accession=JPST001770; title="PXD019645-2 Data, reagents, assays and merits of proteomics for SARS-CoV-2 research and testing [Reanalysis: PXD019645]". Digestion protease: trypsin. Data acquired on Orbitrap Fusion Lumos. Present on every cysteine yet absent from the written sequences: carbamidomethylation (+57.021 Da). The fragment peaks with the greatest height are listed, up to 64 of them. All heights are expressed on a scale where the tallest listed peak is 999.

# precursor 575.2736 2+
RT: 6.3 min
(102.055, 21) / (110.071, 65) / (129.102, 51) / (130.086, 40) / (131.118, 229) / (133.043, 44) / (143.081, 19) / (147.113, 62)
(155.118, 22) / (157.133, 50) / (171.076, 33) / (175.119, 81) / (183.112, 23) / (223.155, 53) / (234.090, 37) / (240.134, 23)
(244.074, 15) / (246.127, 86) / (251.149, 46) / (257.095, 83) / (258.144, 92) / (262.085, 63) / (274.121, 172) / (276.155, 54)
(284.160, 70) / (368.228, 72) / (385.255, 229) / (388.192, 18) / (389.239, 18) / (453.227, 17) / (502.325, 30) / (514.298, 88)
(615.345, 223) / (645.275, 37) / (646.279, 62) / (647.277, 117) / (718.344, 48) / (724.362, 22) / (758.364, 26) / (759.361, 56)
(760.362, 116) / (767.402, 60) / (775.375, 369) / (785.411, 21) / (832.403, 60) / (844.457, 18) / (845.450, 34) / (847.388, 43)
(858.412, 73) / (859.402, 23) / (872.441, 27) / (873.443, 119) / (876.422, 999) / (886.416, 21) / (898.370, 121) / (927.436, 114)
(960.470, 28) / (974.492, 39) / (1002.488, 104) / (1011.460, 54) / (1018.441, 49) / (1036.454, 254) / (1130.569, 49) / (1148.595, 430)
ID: LCTCTEPIR
ID confidence: 0.99
Modifications: only the fixed ones | Chemical formula: C46H80N14O16S2 | Cleavages seen: 7 of 8 | Precursor neutral mass: 1148.533 Da | Residues the ladder does not order: P7-I8
Marked peaks:
y1	175.119
y3	385.255
y4	514.298
y5	615.345
y6	775.375
y6^2+	388.192
y7	876.422
y8	1036.454
b2	274.121
y3-NH3	368.228
y7-H2O	858.412
y7-NH3	859.402
y8-H2O	1018.441
a2	246.127
internal CT-CO	234.090
internal CT-H2O	244.074
internal CT	262.085
E immonium	102.055
C(cam) immonium	133.043